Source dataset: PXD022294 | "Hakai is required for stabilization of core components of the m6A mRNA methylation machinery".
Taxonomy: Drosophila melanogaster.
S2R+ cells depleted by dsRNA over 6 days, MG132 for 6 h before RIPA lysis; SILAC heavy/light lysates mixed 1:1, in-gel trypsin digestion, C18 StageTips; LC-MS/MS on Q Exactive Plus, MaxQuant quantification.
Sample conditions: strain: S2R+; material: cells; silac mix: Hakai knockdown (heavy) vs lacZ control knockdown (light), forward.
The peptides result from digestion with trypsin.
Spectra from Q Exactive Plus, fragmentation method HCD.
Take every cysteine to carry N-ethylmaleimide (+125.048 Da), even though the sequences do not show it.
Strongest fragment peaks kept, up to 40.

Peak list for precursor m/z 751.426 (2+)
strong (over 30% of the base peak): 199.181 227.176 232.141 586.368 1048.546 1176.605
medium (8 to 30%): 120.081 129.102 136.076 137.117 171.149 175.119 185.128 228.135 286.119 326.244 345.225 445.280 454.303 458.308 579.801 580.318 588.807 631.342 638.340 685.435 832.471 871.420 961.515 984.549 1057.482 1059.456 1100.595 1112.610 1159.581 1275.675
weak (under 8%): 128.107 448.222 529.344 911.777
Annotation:
175.119 y1
185.128 internal AI
199.181 a2
227.176 b2
228.135 internal VQ
232.141 y2
326.244 b3
345.225 y3
454.303 b4
458.308 y4
529.344 y5
579.801 y11-H2O 2+
586.368 y6
588.807 y11 2+
638.340 y12 2+
685.435 y7
832.471 y8
961.515 y9
984.549 y10-CH4SO
1048.546 y10
1112.610 y11-CH4SO
1159.581 y11-NH3
1176.605 y11
1275.675 y12
ID: ILVQSEM(ox)VGAIIGR
Chance of being right: 0.99
Formula: C65H116N18O20S
Matched intensity: 77%
Cleavages seen: 12 of 13
Protein: IGF-II mRNA-binding protein, isoform L (Imp, M9NF14)
Species: Drosophila melanogaster